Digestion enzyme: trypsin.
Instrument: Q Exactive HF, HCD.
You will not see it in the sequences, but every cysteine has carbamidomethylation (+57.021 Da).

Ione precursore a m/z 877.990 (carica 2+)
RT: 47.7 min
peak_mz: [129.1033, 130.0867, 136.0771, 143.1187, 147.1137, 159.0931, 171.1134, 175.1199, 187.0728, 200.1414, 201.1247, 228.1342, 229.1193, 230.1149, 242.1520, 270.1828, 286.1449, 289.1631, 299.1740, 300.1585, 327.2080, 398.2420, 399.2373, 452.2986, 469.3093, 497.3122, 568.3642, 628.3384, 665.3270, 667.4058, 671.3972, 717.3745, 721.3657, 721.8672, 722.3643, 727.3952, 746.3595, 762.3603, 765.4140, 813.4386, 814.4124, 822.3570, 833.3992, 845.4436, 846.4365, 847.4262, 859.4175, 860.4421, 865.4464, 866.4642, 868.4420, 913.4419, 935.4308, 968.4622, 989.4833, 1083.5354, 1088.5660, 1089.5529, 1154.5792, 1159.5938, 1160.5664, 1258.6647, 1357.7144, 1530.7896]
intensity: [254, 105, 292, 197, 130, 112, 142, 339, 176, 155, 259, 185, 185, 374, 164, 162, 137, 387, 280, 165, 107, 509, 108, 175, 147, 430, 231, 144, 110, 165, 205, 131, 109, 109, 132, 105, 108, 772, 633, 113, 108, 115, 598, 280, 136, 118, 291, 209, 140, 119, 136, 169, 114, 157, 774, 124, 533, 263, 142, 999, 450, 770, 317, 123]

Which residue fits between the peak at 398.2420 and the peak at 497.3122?
gap=99.0702; residue=valine (V); residue mass=99.0684

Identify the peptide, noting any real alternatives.
VGLQVVAVK(fo)APGFGDNR
Conf.: probable
Also possible: none close

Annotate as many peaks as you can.
- 175.1199: y1
- 289.1631: y2
- 762.3603: y7
- 833.3992: y8
- 989.4833: y9
- 1088.5660: y10
- 1159.5938: y11
- 1258.6647: y12
- 1357.7144: y13
- 270.1828: b3
- 398.2420: b4
- 497.3122: b5
- 129.1033: a2
- 143.1187: GL-CO internal
- 171.1134: GL internal
- 200.1414: QV-CO internal
- 228.1342: QV internal
- 242.1520: LQ internal
- 299.1740: GLQ internal

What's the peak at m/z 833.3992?
At m/z 833.3992: y8, corresponding to the last 8 residues (APGFGDNR), charge 1+.

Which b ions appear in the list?
b3, b4 and b5.

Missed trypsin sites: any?
No missed cleavages.